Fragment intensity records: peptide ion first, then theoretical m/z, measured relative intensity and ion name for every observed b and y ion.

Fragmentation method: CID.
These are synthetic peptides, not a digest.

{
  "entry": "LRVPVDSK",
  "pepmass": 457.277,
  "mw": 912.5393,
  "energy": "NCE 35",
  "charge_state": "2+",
  "mz": [680.409, 234.145, 448.240, 767.441, 565.382, 147.113, 270.192, 349.172, 369.261, 545.293, 644.361, 400.735],
  "rel_int": [100, 51, 10, 6, 5, 2, 2, 2, 2, 2, 2, 1],
  "ann": ["b6", "y2", "y4", "b7", "b5", "y1", "b2", "y3", "b3", "y5", "y6", "y7²⁺"]
}

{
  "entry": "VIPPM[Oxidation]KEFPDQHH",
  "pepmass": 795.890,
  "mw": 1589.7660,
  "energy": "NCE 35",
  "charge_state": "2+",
  "mz": [689.814, 958.507, 421.194, 633.274, 746.356, 1170.586, 718.356, 1435.704],
  "rel_int": [100, 3, 2, 2, 2, 2, 1, 1],
  "ann": ["y11²⁺", "b8", "y3", "y5", "y12²⁺", "b10", "b12²⁺", "b12"]
}

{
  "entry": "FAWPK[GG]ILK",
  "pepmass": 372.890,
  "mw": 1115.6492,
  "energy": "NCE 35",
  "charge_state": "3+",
  "mz": [449.779, 356.739, 502.245, 219.113, 260.197, 405.192, 485.298, 147.113, 429.237, 712.472, 308.213, 187.144, 744.383, 857.467, 615.419],
  "rel_int": [100, 69, 67, 27, 26, 23, 20, 19, 7, 7, 6, 3, 3, 3, 2],
  "ann": ["y6²⁺", "y5²⁺", "b4", "b2", "y2", "b3", "y7²⁺", "y1", "b6²⁺", "y5", "y4²⁺", "y3²⁺", "b5", "b6", "y4"]
}

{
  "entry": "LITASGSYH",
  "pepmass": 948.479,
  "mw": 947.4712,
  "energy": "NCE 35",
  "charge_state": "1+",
  "mz": [722.310, 793.409, 550.226, 621.263, 463.194, 835.394, 486.292, 630.346, 399.260, 543.314, 406.172, 328.223, 319.140],
  "rel_int": [100, 56, 46, 43, 26, 25, 8, 8, 6, 6, 4, 2, 1],
  "ann": ["y7", "b8", "y5", "y6", "y4", "y8", "b5", "b7", "b4", "b6", "y3", "b3", "y2"]
}

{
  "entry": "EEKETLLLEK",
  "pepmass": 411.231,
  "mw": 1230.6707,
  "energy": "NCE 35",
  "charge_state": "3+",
  "mz": [502.324, 389.239, 251.665, 276.155, 308.207, 365.685, 195.123, 615.408, 258.619, 478.769, 147.113, 358.731, 422.227, 487.300, 551.821, 730.362, 423.253, 516.230, 617.278],
  "rel_int": [100, 83, 48, 10, 8, 6, 5, 5, 4, 3, 2, 2, 2, 2, 2, 2, 1, 1, 1],
  "ann": ["y4", "y3", "y4²⁺", "y2", "y5²⁺", "b6²⁺", "y3²⁺", "y5", "b4²⁺", "b8²⁺", "y1", "y6²⁺", "b7²⁺", "y8²⁺", "y9²⁺", "b6", "y7²⁺", "b4", "b5"]
}

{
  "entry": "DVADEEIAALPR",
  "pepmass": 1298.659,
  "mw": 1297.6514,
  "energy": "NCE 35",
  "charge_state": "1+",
  "mz": [898.499, 1183.632, 640.414, 769.457, 1013.526, 914.410, 843.373, 1084.563, 527.330, 456.293, 659.252, 772.336, 1027.494, 385.256],
  "rel_int": [100, 95, 21, 18, 8, 7, 5, 5, 3, 2, 2, 2, 2, 1],
  "ann": ["y8", "y11", "y6", "y7", "y9", "b9", "b8", "y10", "y5", "y4", "b6", "b7", "b10", "y3"]
}

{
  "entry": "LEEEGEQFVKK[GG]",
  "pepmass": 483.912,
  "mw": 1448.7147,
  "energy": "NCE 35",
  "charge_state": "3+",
  "mz": [604.301, 668.823, 595.290, 243.134, 635.388, 389.251, 475.259, 539.780, 687.283, 261.156, 815.342, 318.197, 372.177, 382.227, 501.219, 244.663, 488.319, 558.241, 763.446, 962.410, 949.510],
  "rel_int": [100, 76, 52, 29, 22, 13, 13, 12, 11, 9, 9, 6, 6, 6, 6, 3, 3, 3, 2, 2, 1],
  "ann": ["y9²⁺", "y10²⁺", "b10²⁺", "b2", "y4", "y2", "y7²⁺", "y8²⁺", "b6", "y1", "b7", "y4²⁺", "b3", "y5²⁺", "b4", "y3²⁺", "y3", "b5", "y5", "b8", "y7"]
}

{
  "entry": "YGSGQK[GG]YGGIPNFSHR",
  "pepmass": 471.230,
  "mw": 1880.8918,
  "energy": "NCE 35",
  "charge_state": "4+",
  "mz": [574.286, 379.191, 493.204, 554.610, 435.733, 464.243, 573.617, 757.374, 449.706, 383.193, 399.210, 546.278, 221.092, 368.175, 525.599, 563.270, 660.321, 668.818, 312.178, 695.355, 735.342, 308.124, 330.664, 569.934, 175.119, 200.109, 273.643, 328.839, 365.146, 506.728, 611.796, 759.384, 742.352, 787.895],
  "rel_int": [100, 96, 87, 58, 40, 37, 21, 21, 17, 16, 11, 11, 10, 9, 9, 7, 7, 7, 5, 5, 5, 3, 3, 3, 2, 2, 2, 2, 2, 2, 2, 2, 1, 1],
  "ann": ["y10²⁺", "y6²⁺", "b5", "y14³⁺", "y7²⁺", "y8²⁺", "y15³⁺", "y6", "b7²⁺", "y10³⁺", "y3", "y4", "b2", "b6²⁺", "y13³⁺", "b10²⁺", "y5", "b12²⁺", "y2", "y11²⁺", "b6", "b3", "y5²⁺", "b15³⁺", "y1", "y3²⁺", "y4²⁺", "y9³⁺", "b4", "b9²⁺", "b11²⁺", "y12²⁺", "b13²⁺", "y13²⁺"]
}

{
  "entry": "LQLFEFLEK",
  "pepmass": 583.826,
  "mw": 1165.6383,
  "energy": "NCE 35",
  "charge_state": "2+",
  "mz": [925.503, 812.419, 242.150, 355.234, 665.350, 527.284, 536.308, 389.239, 502.302, 1020.540, 631.345, 891.497, 276.155, 463.255, 1053.562],
  "rel_int": [100, 40, 32, 11, 10, 6, 6, 3, 3, 3, 2, 2, 1, 1, 1],
  "ann": ["y7", "y6", "b2", "b3", "y5", "y8²⁺", "y4", "y3", "b4", "b8", "b5", "b7", "y2", "y7²⁺", "y8"]
}

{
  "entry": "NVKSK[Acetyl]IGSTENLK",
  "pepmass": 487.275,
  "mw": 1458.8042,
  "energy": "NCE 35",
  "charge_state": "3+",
  "mz": [356.721, 623.854, 748.384, 599.351, 342.214, 385.232, 712.435, 214.119, 300.179, 600.815, 604.330, 691.362, 479.272, 428.748, 431.237, 374.240, 503.282, 673.388, 559.806, 657.357, 346.185, 429.246, 769.457, 260.197, 861.468, 215.126, 187.624, 516.290, 147.113, 171.610],
  "rel_int": [100, 97, 75, 44, 43, 36, 31, 28, 28, 19, 19, 19, 18, 16, 13, 11, 11, 10, 7, 7, 6, 5, 5, 4, 4, 3, 2, 2, 1, 1],
  "ann": ["b6²⁺", "y11²⁺", "y7", "b5", "b3", "b7²⁺", "b6", "b2", "b5²⁺", "b11²⁺", "y5", "y6", "b9²⁺", "b8²⁺", "y8²⁺", "y3", "y4", "y12²⁺", "y10²⁺", "b12²⁺", "y6²⁺", "b4", "b7", "y2", "y8", "b4²⁺", "y3²⁺", "y9²⁺", "y1", "b3²⁺"]
}